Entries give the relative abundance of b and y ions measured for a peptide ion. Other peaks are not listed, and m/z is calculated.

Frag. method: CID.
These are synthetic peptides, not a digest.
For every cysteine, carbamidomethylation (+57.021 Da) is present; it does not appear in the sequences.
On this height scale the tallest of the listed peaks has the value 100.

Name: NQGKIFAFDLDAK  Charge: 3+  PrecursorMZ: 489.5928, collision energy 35
147.113[1%] "y1+"
218.150[28%] "y2+"
271.158[2%] "b5++"
281.148[1%] "y5++"
333.177[7%] "y3+"
344.692[16%] "b6++"
354.682[51%] "y6++"
380.211[22%] "b7++"
390.200[33%] "y7++"
428.225[3%] "b4+"
446.261[34%] "y4+"
453.745[16%] "b8++"
463.735[28%] "y8++"
511.259[8%] "b9++"
520.277[2%] "y9++"
541.309[7%] "b5+"
561.288[67%] "y5+"
567.801[2%] "b10++"
612.835[2%] "y11++"
625.314[48%] "b11++"
660.833[2%] "b12++"
676.864[7%] "y12++"
688.378[6%] "b6+"
708.356[100%] "y6+"
759.415[8%] "b7+"
779.393[45%] "y7+"
906.483[1%] "b8+"
926.462[5%] "y8+"

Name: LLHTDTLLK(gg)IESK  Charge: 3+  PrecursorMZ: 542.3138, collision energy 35
227.175[9%] "b2+"
234.145[37%] "y2+"
238.639[1%] "y4++"
341.182[2%] "b6++"
359.708[27%] "y5++"
363.187[19%] "y3+"
364.234[12%] "b3+"
397.724[13%] "b7++"
416.250[66%] "y6++"
454.266[12%] "b8++"
465.282[3%] "b4+"
472.792[11%] "y7++"
476.271[76%] "y4+"
523.316[100%] "y8++"
575.335[32%] "b9++"
580.309[16%] "b5+"
580.830[7%] "y9++"
631.354[17%] "y10++"
631.877[26%] "b10++"
681.357[32%] "b6+"
696.398[37%] "b11++"
699.883[71%] "y11++"
718.409[84%] "y5+"
739.914[16%] "b12++"
756.425[23%] "y12++"
794.441[61%] "b7+"
831.493[39%] "y6+"
907.525[42%] "b8+"
944.578[2%] "y7+"
1149.663[2%] "b9+"

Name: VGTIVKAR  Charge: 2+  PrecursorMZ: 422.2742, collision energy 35
157.097[4%] "b2+"
175.119[11%] "y1+"
237.163[1%] "y4++"
246.156[12%] "y2+"
258.145[11%] "b3+"
293.705[10%] "y5++"
299.700[2%] "b6++"
335.218[43%] "b7++"
344.229[42%] "y6++"
371.229[8%] "b4+"
372.740[100%] "y7++"
374.251[42%] "y3+"
470.297[3%] "b5+"
473.319[78%] "y4+"
586.404[24%] "y5+"
669.429[3%] "b7+"
687.451[9%] "y6+"
744.473[8%] "y7+"

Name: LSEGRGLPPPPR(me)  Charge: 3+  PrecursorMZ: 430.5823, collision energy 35
143.597[2%] "y2++"
189.135[5%] "y1+"
201.123[7%] "b2+"
240.650[7%] "y4++"
272.148[2%] "b5++"
286.187[10%] "y2+"
289.176[100%] "y5++"
300.659[2%] "b6++"
330.166[20%] "b3+"
345.719[5%] "y6++"
357.201[29%] "b7++"
374.229[15%] "y7++"
383.240[15%] "y3+"
387.187[4%] "b4+"
405.727[26%] "b8++"
454.253[10%] "b9++"
480.293[38%] "y4+"
502.780[3%] "b10++"
543.289[8%] "b5+"
545.312[28%] "y10++"
551.306[3%] "b11++"
577.346[34%] "y5+"
588.828[30%] "y11++"
600.310[5%] "b6+"
713.394[36%] "b7+"

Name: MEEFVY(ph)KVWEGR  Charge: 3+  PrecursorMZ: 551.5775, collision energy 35
175.119[2%] "y1+"
232.140[12%] "y2+"
261.090[28%] "b2+"
274.135[3%] "y4++"
323.669[2%] "y5++"
361.183[11%] "y3+"
387.716[2%] "y6++"
390.133[14%] "b3+"
504.201[2%] "b7++"
509.231[30%] "y7++"
537.201[11%] "b4+"
547.262[6%] "y4+"
558.766[12%] "y8++"
632.300[54%] "y9++"
636.270[4%] "b5+"
646.331[10%] "y5+"
696.821[100%] "y10++"
711.296[4%] "b10++"
739.807[2%] "b11++"
761.342[49%] "y11++"
774.426[3%] "y6+"
879.299[3%] "b6+"
1007.394[2%] "b7+"
1017.455[2%] "y7+"
1106.463[3%] "b8+"

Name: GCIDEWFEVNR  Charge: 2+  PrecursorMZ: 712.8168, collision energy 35
218.059[10%] "b2+"
289.162[34%] "y2+"
331.143[9%] "b3+"
332.674[1%] "y5++"
388.230[35%] "y3+"
446.170[11%] "b4+"
517.273[80%] "y4+"
547.749[4%] "y8++"
575.213[22%] "b5+"
604.291[13%] "y9++"
664.341[100%] "y5+"
684.306[8%] "y10++"
761.292[36%] "b6+"
850.421[84%] "y6+"
908.361[38%] "b7+"
979.463[32%] "y7+"
1037.403[26%] "b8+"
1094.490[78%] "y8+"
1136.472[43%] "b9+"
1207.574[33%] "y9+"
1250.515[10%] "b10+"

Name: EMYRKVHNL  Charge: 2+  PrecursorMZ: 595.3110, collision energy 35
246.145[11%] "y2+"
261.090[1%] "b2+"
290.631[2%] "b4++"
383.204[30%] "y3+"
465.269[5%] "y7++"
472.742[100%] "b7++"
482.272[2%] "y4+"
529.764[81%] "b8++"
530.790[23%] "y8++"
580.255[6%] "b4+"
610.367[5%] "y5+"
708.350[11%] "b5+"
766.468[2%] "y6+"
807.418[46%] "b6+"
929.532[4%] "y7+"
944.477[20%] "b7+"

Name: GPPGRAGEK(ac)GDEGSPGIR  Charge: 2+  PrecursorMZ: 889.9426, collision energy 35
309.156[1%] "b4+"
345.224[2%] "y3+"
442.277[14%] "y4+"
446.735[2%] "b9++"
465.257[3%] "b5+"
475.246[2%] "b10++"
529.309[4%] "y5+"
536.294[1%] "b6+"
586.331[35%] "y6+"
593.315[4%] "b7+"
593.789[1%] "y11++"
597.281[1%] "b12++"
625.792[1%] "b13++"
657.818[1%] "y13++"
715.373[99%] "y7+"
717.834[3%] "b15++"
722.358[21%] "b8+"
735.868[2%] "y14++"
746.345[2%] "b16++"
764.379[6%] "y15++"
802.887[2%] "b17++"
812.906[28%] "y16++"
830.400[5%] "y8+"
861.432[8%] "y17++"
949.485[6%] "b10+"
1057.527[27%] "y10+"
1064.512[100%] "b11+"
1186.570[1%] "y11+"
1193.555[31%] "b12+"
1243.591[6%] "y12+"
1250.576[4%] "b13+"
1314.628[13%] "y13+"
1337.608[10%] "b14+"
1491.682[2%] "b16+"
1527.751[2%] "y15+"
1604.766[7%] "b17+"